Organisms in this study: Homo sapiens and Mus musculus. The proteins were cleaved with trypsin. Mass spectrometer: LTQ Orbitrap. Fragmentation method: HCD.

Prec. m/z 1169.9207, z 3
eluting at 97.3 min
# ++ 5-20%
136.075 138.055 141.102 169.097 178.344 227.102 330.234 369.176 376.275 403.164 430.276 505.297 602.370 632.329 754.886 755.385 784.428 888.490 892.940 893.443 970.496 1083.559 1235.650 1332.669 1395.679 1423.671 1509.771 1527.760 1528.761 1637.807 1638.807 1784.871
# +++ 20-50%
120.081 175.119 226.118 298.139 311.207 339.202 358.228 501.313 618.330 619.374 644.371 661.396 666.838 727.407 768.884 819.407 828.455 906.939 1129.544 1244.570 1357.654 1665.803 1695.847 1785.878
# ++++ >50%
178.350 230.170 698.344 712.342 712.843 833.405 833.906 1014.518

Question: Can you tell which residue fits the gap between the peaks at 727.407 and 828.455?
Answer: Observed difference: 101.048. Matching residue: threonine (T). Residue mass: 101.048.

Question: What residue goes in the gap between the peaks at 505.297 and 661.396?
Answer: The match is arginine (R): gap 156.099, residue mass 156.101.

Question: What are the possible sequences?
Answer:
* (tmt)-QFRPPMGGYC(cam)IEFPAGLIDDGETPEAAALR [fairly high]

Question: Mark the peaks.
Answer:
120.081: imm(F)
136.075: imm(Y)
141.102: int PA-28
169.097: int PA
175.119: y1
226.118: int PAG
227.102: int PE
230.170: tag ion
298.139: int PEA
330.234: a1
339.202: int PAGL
358.228: b1
369.176: int PEAA
403.164: int C(cam)IE
430.276: y4
501.313: y5
505.297: b2
632.329: b9(2+)
644.371: b3-17
661.396: b3
712.342: b10(2+)
712.843: b10(2+) 13C
727.407: y7
755.385: y15-18(2+)
768.884: b11(2+)
828.455: y8
833.405: b12(2+)
833.906: b12(2+) 13C
906.939: b13(2+)
1014.518: y10
1083.559: b8-17
1129.544: y11
1244.570: y12
1357.654: y13
1395.679: a10
1423.671: b10
1527.760: y15
1528.761: y15 13C
1637.807: a12
1638.807: a12 13C
1665.803: b12
1695.847: y17